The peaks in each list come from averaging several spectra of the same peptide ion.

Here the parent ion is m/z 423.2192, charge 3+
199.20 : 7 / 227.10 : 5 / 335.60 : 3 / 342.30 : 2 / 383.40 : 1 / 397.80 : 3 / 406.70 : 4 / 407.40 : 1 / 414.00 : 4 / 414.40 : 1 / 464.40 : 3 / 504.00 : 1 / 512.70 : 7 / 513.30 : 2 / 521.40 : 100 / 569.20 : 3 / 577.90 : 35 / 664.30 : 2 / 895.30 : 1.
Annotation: {"y4+": 569.20, "y6++ +EN": 406.70, "y7++ +D": 464.40, "y8++ +N": 521.40, "y9++ +L": 577.90, "b2+ +IL": 227.10, "y6-H2O++": 397.80, "a2+": 199.20}
Sequence: ILNDENWVHK
Probability: 99%
Mods: none
Molecular formula: C57H86N16O17
Calculated mass: 1266.6357 Da
Explained intensity: 86%
Bonds covered: 5 of 9
Source protein: Protein disulfide-isomerase C17H9.14c (SPAC17H9.14c, O13811)
Residues: 313-322
Taxon: Schizosaccharomyces pombe

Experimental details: Species of origin: Schizosaccharomyces pombe. Tandem mass spectra were obtained by CID. Low-resolution MS/MS; allow 0.5 m/z on fragment masses.